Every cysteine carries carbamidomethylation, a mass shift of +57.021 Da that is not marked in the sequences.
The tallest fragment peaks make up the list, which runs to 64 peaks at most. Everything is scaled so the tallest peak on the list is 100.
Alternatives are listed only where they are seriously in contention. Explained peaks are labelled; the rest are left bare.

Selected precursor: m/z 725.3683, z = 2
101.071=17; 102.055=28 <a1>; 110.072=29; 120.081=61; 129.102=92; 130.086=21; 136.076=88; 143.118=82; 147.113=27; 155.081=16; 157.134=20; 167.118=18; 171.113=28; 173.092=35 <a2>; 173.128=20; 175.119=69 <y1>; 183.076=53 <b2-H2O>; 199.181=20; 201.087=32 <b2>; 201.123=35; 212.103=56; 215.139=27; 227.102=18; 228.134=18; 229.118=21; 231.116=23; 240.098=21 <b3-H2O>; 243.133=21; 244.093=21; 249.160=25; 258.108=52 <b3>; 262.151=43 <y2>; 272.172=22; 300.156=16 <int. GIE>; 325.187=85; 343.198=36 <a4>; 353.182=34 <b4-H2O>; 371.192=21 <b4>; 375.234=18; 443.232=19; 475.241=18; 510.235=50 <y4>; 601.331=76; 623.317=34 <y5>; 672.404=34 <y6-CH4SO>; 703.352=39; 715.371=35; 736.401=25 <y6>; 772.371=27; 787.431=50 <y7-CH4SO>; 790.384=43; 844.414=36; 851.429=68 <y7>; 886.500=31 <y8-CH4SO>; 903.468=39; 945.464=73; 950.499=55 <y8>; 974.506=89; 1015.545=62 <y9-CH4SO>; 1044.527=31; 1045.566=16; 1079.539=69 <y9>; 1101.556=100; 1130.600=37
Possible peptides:
* EAGIEVDLLTM[Oxidation]SR (99%)
Modified residues: oxidation on M11
Theoretical neutral mass: 1448.7181 Da
Mass error: +2.7 ppm
Explained intensity: 36%
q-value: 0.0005
Source protein: Mn-containing catalase (COPRO5265_1356, B5Y5X8)
Protein's organism: Coprothermobacter proteolyticus
Another precursor seems to contribute: RGFNIDSLAVGVTENPEISR, 3+, precursor 725.38. Ions: y3 (375.234); b4 (475.241); y5 (601.331); b6 (703.352); y6 (715.371); b7 (790.384); y7 (844.414); b8 (903.468); y8 (945.464); b9 (974.506); y9 (1044.527); y10 (1101.556); b11 (1130.600)

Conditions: Recorded for this sample: organism: SEM1b microbial consortium (Ruminiclostridium thermocellum, Coprothermobacter proteolyticus, Methanothermobacter thermautotrophicus and others); material: cells from culture; medium: spruce cellulose medium; time: 13 h. Enzymatic digestion was performed using trypsin. Instrument: Q Exactive (fragmentation by HCD).